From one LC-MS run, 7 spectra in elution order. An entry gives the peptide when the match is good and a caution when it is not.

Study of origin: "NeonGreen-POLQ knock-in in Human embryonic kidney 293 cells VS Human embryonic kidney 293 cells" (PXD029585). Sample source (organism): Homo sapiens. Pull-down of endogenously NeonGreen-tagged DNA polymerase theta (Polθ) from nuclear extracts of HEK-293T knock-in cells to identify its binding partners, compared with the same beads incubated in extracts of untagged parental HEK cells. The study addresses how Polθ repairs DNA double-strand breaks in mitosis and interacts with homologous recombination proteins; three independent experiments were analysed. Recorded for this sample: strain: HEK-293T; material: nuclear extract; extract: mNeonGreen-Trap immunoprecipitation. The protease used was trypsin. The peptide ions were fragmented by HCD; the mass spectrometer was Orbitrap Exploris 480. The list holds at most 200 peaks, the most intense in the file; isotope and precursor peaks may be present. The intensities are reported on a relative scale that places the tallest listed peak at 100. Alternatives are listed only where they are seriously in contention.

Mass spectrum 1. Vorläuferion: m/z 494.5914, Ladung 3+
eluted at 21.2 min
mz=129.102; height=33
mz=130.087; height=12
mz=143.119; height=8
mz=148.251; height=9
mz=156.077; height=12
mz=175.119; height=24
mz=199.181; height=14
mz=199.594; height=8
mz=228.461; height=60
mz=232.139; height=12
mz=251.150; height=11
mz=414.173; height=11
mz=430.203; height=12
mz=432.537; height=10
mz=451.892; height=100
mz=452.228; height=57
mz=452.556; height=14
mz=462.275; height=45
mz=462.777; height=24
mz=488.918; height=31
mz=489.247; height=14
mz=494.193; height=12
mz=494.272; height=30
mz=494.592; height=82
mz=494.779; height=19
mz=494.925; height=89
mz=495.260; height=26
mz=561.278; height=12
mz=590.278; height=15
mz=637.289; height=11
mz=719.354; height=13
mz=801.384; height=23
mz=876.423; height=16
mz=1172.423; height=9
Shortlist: unassigned

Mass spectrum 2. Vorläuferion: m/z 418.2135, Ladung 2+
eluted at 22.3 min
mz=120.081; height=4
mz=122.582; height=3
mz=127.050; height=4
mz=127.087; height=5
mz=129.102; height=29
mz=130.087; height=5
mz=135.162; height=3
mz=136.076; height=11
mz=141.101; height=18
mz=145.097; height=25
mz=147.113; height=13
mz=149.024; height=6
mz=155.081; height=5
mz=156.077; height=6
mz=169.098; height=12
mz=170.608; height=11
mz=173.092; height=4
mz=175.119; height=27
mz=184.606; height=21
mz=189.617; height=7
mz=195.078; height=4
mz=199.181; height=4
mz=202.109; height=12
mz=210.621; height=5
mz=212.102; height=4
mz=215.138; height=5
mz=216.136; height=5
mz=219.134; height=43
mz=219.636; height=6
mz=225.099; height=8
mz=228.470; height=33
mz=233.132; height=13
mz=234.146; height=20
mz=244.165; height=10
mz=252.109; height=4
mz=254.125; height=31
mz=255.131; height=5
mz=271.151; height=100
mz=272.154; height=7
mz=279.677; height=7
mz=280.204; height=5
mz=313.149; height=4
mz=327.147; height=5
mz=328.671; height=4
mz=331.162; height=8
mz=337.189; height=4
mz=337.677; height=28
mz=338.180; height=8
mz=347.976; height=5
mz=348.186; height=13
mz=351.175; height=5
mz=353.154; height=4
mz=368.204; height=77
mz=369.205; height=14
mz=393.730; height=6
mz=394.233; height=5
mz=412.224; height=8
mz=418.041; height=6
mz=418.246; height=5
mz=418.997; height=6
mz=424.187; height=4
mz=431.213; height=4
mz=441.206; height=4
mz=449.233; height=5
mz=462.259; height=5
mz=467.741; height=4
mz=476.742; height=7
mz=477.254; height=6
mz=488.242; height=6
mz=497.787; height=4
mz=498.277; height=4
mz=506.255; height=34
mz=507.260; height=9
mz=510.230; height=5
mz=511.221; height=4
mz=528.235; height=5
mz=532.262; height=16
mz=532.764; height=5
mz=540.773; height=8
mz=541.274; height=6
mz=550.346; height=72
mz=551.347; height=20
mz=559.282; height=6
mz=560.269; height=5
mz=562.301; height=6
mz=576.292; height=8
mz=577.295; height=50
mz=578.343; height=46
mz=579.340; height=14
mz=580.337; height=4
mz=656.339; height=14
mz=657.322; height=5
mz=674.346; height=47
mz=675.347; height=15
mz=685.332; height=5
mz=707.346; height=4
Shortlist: no confident match
Seems to contain ions of: NRPPLPAGTNSK [z=3] - y1 (147.113), y2 (234.146), b2 (271.151), y3 (348.186), b3 (368.204), y4 (449.233), y5 (506.255), y6 (577.295), b5 (578.343), y7 (674.346)

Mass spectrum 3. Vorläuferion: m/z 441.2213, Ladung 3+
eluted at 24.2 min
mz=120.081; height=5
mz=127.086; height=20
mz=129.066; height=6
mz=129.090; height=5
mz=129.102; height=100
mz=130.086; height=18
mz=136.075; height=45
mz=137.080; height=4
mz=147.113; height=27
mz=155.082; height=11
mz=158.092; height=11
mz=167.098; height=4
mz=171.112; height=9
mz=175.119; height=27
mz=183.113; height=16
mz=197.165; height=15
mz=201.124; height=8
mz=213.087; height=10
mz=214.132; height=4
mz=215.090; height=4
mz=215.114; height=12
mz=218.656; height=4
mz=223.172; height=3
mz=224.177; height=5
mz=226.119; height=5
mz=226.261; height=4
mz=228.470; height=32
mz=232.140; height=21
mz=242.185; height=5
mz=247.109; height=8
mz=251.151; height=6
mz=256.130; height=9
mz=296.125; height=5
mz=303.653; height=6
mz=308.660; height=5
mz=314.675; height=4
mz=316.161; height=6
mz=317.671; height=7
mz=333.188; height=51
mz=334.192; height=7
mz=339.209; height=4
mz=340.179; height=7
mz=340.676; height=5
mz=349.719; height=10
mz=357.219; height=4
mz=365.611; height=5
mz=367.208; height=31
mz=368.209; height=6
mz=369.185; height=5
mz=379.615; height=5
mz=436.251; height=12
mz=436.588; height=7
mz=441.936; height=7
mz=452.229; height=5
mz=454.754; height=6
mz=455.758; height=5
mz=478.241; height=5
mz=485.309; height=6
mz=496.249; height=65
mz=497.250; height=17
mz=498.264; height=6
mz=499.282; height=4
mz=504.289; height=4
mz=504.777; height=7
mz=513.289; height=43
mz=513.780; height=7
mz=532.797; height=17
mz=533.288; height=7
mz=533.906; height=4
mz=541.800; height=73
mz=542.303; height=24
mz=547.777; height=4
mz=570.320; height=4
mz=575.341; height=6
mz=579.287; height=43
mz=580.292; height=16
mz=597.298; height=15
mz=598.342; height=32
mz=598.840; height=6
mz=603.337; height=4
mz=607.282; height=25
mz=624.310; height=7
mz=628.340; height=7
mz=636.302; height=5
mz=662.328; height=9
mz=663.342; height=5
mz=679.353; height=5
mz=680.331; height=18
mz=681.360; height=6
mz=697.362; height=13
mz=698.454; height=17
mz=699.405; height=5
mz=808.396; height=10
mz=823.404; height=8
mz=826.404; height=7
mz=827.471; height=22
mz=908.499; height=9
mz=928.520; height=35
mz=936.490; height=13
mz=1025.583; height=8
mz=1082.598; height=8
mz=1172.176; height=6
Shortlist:
- EVRPDTQYTGR | 98%
Bond coverage: 6 of 10; Organism: Homo sapiens
Explained peaks: y4 (496.249), y3 (333.188), imm Y (136.075), b5-H2O (579.287), b3-H2O (367.208), y1 (175.119), y5-NH3 (607.282), y2 (232.140), b6-H2O (680.331), y4 M+1 (497.250), b5-H2O M+1 (580.292), b5 (597.298), y2-NH3 (215.114), y1-NH3 (158.092), b7-H2O (808.396), a2 (201.124), y3 M+1 (334.192), y5 (624.310), b7 (826.404), b3-H2O M+1 (368.209), y3-NH3 (316.161), y5-H2O^2+ (303.653), y4-H2O (478.241), internal-RPD (369.185), imm Y M+1 (137.080), y3^2+ (167.098)
Apparently also in the isolation window: KLGPTEGRPQLK [z=3] - y1 (147.113), b2 (242.185), y4 (485.309), y7 (827.471), y8 (928.520), y10 (1082.598)

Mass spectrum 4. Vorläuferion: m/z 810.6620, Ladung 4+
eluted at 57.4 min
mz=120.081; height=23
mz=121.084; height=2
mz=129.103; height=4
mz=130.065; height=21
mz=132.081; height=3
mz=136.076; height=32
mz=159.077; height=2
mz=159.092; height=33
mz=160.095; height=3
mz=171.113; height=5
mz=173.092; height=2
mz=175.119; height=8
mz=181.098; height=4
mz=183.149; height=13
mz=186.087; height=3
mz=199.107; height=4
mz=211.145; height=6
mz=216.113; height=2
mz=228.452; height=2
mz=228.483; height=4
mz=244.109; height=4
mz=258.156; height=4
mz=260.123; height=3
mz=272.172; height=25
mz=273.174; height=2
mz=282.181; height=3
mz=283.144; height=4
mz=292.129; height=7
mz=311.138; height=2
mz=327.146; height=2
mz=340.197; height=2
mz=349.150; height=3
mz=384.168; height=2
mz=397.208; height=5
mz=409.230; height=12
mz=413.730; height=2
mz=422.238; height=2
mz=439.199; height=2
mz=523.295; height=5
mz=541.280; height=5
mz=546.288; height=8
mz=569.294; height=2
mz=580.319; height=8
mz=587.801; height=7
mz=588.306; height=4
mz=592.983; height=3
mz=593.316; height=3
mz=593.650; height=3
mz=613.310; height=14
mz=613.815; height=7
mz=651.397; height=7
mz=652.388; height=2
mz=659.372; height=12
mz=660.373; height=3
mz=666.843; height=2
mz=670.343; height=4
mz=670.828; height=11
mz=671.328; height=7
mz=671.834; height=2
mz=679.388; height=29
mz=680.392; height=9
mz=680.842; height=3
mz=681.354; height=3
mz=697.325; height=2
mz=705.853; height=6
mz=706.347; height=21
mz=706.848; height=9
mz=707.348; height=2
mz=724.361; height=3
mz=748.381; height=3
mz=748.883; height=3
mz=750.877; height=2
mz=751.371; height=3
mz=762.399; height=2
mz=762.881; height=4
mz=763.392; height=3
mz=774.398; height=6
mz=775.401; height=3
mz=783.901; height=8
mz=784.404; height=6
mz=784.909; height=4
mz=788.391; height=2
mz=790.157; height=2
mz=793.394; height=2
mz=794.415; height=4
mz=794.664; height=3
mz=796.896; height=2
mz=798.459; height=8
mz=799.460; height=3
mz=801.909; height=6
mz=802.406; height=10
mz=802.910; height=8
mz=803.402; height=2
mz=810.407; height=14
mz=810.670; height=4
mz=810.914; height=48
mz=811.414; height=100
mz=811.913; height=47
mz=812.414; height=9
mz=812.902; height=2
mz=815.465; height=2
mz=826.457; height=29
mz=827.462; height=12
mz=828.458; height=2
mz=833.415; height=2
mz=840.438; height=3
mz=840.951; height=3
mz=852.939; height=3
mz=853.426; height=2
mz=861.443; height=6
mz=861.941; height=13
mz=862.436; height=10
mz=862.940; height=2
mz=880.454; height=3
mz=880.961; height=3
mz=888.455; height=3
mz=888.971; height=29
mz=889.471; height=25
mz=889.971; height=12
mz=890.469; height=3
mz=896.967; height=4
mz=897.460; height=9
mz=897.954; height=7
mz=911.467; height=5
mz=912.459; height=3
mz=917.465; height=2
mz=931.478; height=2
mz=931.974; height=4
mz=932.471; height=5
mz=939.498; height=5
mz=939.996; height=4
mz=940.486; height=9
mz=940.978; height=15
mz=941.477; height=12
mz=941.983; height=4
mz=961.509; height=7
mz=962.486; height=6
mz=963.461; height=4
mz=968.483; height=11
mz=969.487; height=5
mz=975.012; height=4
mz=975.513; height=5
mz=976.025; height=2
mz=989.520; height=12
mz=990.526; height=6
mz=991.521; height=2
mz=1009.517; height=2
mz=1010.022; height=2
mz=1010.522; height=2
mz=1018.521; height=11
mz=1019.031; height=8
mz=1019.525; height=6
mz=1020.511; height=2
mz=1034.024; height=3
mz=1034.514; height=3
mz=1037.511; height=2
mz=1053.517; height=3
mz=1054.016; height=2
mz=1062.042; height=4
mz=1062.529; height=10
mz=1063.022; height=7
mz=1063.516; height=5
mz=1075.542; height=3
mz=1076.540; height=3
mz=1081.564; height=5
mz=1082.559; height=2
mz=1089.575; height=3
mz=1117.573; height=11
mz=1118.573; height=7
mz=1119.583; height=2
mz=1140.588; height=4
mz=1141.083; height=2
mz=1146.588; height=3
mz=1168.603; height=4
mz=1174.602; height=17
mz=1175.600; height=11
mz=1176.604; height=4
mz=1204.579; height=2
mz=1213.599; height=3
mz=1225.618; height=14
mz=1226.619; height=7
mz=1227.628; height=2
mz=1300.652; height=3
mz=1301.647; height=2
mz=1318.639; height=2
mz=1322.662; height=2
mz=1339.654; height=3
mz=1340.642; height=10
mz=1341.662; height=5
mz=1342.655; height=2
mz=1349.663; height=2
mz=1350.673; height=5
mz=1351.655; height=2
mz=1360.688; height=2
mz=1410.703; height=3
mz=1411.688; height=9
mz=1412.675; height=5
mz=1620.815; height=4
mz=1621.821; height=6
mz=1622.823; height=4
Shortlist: unknown

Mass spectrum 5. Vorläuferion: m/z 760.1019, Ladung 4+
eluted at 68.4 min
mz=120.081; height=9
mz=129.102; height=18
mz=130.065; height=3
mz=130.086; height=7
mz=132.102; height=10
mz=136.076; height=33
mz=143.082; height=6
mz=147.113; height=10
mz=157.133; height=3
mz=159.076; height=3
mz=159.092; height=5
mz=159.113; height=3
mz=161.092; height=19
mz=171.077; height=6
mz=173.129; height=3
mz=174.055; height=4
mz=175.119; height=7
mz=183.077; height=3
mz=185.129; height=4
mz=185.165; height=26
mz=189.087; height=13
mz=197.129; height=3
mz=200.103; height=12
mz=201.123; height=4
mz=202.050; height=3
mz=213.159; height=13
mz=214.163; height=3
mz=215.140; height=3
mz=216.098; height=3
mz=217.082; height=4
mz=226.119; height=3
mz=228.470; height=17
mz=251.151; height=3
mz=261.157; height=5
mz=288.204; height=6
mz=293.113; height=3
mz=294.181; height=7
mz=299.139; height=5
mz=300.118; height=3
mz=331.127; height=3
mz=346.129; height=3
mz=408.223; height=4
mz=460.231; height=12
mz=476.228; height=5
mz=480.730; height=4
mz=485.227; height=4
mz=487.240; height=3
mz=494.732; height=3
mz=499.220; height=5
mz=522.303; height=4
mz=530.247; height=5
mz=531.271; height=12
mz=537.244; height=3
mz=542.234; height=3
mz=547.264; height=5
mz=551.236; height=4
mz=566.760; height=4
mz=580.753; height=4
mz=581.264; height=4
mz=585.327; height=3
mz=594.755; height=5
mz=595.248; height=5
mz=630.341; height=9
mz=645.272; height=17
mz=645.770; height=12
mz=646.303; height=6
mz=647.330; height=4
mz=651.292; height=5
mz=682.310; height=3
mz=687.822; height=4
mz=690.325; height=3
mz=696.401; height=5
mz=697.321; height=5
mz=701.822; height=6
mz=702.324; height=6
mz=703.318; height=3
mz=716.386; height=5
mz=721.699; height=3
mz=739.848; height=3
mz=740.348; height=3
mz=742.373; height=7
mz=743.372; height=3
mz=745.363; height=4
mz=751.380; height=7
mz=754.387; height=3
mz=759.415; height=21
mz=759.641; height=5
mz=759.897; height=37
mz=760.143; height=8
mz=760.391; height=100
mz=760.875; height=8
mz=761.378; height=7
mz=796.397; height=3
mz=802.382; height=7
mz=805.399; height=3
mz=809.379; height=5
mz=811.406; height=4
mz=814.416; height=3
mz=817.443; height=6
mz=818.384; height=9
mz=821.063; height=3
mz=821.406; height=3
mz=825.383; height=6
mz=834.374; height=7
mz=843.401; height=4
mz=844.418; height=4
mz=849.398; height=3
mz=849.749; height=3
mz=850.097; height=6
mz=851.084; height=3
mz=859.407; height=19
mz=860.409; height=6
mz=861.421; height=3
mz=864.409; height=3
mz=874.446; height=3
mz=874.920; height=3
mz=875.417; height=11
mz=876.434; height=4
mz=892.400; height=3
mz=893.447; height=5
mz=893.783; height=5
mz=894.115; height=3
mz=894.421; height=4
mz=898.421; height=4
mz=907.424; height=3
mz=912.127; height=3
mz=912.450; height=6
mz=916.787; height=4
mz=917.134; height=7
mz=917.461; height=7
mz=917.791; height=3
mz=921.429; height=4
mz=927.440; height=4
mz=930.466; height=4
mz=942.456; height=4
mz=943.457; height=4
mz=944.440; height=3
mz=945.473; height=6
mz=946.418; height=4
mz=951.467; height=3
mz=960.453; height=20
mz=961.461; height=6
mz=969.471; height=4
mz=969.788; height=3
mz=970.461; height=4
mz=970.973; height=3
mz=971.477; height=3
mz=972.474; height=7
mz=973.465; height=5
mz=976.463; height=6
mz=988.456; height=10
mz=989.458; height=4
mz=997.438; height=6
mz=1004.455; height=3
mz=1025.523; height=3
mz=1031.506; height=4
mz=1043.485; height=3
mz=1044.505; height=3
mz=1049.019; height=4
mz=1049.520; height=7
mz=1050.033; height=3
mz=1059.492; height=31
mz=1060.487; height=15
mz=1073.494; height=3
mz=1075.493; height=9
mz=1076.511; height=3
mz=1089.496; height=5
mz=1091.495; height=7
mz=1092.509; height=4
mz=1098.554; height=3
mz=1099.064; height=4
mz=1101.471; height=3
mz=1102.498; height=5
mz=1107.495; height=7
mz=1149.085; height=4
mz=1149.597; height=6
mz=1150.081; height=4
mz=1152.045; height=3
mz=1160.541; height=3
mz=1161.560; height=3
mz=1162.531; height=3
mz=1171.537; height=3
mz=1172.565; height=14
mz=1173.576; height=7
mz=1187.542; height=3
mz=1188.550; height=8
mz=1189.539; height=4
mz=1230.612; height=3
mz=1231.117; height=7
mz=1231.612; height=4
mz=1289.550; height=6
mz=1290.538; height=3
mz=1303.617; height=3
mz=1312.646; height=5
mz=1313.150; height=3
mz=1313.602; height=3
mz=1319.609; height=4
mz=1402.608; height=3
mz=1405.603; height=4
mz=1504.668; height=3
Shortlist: none found

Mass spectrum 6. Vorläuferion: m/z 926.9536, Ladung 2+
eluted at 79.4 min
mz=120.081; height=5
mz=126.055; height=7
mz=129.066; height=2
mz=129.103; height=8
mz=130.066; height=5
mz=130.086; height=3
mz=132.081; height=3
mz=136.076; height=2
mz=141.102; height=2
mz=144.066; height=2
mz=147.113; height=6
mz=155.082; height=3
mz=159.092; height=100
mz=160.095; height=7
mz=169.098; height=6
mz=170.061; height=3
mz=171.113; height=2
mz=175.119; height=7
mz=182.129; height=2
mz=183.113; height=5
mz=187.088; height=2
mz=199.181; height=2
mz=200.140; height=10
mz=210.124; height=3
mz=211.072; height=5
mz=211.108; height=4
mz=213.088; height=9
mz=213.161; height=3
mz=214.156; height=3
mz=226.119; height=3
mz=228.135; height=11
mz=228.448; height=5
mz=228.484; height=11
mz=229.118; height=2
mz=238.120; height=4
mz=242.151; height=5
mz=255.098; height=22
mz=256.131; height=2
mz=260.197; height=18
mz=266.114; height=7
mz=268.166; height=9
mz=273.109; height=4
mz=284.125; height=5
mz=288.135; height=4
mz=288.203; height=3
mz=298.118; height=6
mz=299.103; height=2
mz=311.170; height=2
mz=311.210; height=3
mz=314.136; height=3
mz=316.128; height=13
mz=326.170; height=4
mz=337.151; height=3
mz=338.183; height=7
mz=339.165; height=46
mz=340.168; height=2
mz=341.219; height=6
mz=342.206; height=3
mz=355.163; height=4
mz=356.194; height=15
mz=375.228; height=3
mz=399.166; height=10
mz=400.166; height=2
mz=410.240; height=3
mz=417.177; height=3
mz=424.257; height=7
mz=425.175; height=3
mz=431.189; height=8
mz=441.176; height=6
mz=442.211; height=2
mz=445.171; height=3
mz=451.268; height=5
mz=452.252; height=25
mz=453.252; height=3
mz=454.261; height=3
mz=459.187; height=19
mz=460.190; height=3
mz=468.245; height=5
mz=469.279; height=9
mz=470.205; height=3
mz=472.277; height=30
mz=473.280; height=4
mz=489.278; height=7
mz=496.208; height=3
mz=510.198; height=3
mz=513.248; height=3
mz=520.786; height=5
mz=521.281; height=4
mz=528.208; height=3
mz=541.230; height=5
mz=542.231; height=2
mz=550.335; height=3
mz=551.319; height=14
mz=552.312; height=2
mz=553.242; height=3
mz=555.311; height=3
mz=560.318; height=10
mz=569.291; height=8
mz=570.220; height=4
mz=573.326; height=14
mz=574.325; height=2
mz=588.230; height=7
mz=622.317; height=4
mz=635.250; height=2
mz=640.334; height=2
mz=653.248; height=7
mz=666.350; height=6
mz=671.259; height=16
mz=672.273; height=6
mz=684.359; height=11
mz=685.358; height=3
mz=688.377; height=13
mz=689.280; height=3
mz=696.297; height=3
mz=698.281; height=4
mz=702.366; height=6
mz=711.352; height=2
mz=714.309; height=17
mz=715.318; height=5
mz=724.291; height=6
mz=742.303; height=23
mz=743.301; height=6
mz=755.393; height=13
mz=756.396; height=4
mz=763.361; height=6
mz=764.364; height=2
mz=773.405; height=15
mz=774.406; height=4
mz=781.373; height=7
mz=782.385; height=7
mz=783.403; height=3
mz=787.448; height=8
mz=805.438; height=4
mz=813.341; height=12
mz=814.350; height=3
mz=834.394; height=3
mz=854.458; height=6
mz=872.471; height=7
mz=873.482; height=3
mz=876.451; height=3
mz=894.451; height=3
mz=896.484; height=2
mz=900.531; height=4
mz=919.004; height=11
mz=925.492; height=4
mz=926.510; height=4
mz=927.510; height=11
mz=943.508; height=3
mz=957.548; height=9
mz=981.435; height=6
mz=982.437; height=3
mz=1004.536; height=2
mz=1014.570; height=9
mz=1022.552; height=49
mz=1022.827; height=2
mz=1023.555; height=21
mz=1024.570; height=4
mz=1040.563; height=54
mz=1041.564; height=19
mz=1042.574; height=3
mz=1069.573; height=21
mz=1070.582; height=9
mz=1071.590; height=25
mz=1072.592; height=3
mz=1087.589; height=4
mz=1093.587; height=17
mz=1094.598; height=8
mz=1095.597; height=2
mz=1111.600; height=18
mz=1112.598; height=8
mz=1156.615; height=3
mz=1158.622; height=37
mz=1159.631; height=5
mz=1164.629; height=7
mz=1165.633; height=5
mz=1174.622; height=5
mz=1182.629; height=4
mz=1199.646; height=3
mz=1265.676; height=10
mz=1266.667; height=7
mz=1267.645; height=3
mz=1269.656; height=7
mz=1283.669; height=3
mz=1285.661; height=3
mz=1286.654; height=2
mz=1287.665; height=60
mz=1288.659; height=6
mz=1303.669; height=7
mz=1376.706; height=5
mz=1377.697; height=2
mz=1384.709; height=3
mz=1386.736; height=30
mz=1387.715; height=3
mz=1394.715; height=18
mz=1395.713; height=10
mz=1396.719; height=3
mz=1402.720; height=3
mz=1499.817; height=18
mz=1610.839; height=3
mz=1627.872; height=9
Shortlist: not identified

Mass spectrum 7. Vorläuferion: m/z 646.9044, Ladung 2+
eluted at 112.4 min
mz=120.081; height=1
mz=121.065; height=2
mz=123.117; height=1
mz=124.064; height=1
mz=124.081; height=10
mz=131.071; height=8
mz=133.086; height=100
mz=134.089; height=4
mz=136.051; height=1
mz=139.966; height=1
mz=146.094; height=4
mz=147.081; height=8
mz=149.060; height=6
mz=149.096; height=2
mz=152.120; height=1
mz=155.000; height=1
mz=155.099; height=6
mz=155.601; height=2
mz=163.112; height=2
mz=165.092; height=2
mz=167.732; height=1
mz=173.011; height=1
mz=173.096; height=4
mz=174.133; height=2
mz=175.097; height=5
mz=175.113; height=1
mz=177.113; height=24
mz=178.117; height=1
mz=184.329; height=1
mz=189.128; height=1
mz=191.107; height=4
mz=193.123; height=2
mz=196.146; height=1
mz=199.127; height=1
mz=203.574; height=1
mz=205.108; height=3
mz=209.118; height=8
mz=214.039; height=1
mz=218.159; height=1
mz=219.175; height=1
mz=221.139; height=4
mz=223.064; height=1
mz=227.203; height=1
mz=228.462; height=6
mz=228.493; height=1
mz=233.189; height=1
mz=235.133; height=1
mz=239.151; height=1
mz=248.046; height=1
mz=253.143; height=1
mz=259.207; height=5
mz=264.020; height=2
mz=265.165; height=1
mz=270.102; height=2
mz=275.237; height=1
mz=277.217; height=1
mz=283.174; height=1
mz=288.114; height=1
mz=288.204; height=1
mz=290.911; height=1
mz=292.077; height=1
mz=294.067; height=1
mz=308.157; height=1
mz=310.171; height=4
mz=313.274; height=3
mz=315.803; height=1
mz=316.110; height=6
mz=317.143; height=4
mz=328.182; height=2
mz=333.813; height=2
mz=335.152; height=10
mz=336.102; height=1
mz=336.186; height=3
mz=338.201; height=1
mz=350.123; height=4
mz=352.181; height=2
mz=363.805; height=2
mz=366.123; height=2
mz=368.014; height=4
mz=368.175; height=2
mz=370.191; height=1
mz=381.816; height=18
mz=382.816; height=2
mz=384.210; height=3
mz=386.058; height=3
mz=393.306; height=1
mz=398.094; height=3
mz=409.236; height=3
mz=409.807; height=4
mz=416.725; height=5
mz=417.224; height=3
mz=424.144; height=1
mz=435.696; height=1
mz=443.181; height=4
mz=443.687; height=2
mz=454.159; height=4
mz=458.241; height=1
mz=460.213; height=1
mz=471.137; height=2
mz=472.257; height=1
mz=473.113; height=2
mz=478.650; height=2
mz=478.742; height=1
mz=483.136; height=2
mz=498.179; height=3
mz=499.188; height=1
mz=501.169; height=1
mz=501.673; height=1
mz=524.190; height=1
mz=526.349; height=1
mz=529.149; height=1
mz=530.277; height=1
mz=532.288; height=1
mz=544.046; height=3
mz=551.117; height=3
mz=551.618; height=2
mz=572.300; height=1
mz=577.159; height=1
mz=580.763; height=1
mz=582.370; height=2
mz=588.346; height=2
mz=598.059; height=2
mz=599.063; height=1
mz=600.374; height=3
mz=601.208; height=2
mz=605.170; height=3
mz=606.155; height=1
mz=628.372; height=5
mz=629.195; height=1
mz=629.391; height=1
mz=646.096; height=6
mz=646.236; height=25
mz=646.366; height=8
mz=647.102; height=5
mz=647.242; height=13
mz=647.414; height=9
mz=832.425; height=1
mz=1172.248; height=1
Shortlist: no reliable match